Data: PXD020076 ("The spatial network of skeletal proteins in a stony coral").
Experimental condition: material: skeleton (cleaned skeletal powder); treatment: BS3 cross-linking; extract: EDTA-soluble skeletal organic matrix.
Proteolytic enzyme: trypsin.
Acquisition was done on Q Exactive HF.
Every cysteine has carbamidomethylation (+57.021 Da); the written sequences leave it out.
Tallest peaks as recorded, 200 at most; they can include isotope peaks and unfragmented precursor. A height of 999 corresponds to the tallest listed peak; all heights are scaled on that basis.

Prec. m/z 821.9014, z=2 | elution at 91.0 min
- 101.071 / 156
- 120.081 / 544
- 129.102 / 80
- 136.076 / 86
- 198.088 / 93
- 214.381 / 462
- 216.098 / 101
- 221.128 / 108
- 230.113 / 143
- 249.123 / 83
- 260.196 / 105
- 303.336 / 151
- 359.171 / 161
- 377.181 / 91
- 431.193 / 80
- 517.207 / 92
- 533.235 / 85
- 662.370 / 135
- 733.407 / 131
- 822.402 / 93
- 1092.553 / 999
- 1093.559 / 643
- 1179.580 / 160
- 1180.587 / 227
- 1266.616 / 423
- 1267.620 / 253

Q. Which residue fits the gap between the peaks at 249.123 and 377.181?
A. The peaks are 128.058 apart, matching glutamine (Q) with residue mass 128.059.

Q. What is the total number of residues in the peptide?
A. Residues: 15.

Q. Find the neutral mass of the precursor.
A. The m/z less the proton mass (1.00728), all multiplied by 2, is 1641.788 Da.

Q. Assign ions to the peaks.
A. 260.196 is y2 +IK, 662.370 is y6, 733.407 is y7 +A, 1092.553 is y10 +PFD, 1179.580 is y11 +S, 1266.616 is y12 +S, 249.123 is b2 +FT, 377.181 is b3 +Q, 129.102 is y1-H2O, 359.171 is b3-H2O, 533.235 is b5-H2O, 221.128 is a2, 198.088 is int QS-H2O, 216.098 is int QS, 230.113 is int TQ, 431.193 is int PFDA, 101.071 is imm. Q, 120.081 is imm. F, 1093.559 is y10 iso1, 1180.587 is y11 iso1, 1267.620 is y12 iso1

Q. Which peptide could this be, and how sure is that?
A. {"FTQSSPFDATTAEIK": "99%"}